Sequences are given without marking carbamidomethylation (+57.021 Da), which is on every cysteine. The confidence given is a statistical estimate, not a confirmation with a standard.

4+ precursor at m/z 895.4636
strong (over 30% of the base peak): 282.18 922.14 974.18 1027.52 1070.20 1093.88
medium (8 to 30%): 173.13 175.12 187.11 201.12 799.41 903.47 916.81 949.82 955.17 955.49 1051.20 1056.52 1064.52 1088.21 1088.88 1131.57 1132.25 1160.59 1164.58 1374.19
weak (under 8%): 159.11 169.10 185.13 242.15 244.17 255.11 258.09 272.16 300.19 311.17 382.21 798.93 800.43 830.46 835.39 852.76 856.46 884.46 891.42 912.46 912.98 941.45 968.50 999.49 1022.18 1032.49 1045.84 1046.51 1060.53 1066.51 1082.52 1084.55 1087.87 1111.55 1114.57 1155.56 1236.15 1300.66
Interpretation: VSLAGACGVGGYGSRSLYNLGGSKRISISTSGGSFR [0.90]
Mass error: +5.4 ppm; Intensity explained: 63%; Bond coverage: 11 of 35; Protein match: Keratin, type II cytoskeletal 5 (KRT5, P13647); Species: Homo sapiens; Precursor neutral mass: 3577.825 Da; Residues the ladder does not order: G10-L20, G21-F35
Ions assigned: y1 (175.12); y16^2 (798.93); y27^3 (922.14); y28^3 (955.17); y29^3 (974.18); y30^3 (1027.52); y31^3 (1051.20); y32^3 (1070.20); y33^3 (1093.88); y34^3 (1131.57); y35^3 (1160.59); b2 (187.11); b3 (300.19); y27-NH3^2 (1374.19); b2-H2O (169.10); b3-H2O (282.18); a2 (159.11); internal-SL-CO (173.13); internal-LA (185.13); internal-SL (201.12); internal-LAG (242.15); internal-SLA (272.16)

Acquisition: Origin (species): Homo sapiens. Human A431 epidermoid carcinoma cells were treated with hexyl aminolevulinate photodynamic therapy (HAL-PDT) with red light and harvested 30 min later. Reversibly oxidized thiol proteins were enriched by biotinylation and identified by mass spectrometry, to find redox-regulated proteins after PDT. Sample details: strain: A431; material: epidermoid carcinoma cells. The peptides result from digestion with trypsin. Fragmentation type: HCD.